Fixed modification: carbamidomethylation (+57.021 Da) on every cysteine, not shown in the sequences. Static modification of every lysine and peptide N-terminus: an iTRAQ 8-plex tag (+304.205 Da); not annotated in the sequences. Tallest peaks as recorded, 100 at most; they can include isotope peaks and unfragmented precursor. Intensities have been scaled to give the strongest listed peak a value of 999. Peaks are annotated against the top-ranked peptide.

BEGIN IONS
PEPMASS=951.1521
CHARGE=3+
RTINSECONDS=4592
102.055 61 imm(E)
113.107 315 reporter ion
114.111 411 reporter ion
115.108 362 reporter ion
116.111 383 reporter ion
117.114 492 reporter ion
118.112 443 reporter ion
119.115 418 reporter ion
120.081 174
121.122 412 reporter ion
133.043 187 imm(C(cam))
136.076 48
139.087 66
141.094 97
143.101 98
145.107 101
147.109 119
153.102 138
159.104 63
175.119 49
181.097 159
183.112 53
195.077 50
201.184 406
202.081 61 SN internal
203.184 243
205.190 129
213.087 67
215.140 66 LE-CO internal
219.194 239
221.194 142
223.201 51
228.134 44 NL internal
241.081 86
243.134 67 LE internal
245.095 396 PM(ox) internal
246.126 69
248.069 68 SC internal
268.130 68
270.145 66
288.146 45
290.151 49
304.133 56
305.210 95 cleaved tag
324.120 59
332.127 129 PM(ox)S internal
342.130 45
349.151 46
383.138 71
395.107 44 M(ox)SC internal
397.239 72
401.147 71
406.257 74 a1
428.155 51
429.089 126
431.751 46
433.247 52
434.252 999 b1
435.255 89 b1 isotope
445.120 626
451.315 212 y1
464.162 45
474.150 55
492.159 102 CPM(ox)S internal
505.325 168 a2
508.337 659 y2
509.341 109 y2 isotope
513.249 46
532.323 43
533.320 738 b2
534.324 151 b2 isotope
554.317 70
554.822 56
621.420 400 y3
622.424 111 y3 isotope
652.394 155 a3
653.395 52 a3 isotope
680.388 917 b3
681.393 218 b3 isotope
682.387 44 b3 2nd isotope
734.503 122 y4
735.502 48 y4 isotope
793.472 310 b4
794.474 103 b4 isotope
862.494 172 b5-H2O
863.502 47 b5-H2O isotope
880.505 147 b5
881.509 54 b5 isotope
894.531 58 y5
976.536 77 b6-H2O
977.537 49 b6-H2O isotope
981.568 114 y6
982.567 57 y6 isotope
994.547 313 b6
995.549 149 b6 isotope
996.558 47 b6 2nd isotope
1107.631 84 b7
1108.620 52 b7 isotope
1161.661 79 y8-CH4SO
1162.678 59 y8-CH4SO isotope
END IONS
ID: EVFLSNLEETCPM(ox)SCILGK, probability 99%
PTMs: oxidation on M13
Elemental formula: C109[13C]14H203N29[15N]2O39S3
Monoisotopic mass: 2850.4427 Da
Intensity explained: 72%
Cleavages seen: 13 of 18
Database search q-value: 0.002
Protein: Polybromo 1 (Pbrm1, A0A8I5ZMW9)
Residues: 1230-1248

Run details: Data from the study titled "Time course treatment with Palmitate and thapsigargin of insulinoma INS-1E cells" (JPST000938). Sample organism: Rattus rattus. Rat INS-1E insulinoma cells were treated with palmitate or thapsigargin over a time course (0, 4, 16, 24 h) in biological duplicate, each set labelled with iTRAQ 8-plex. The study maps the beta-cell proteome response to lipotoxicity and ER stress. Sample conditions: material: INS-1E insulinoma cells; strain: INS-1E. The digest was prepared with trypsin. Fragmentation: HCD; instrument: LTQ Orbitrap Velos.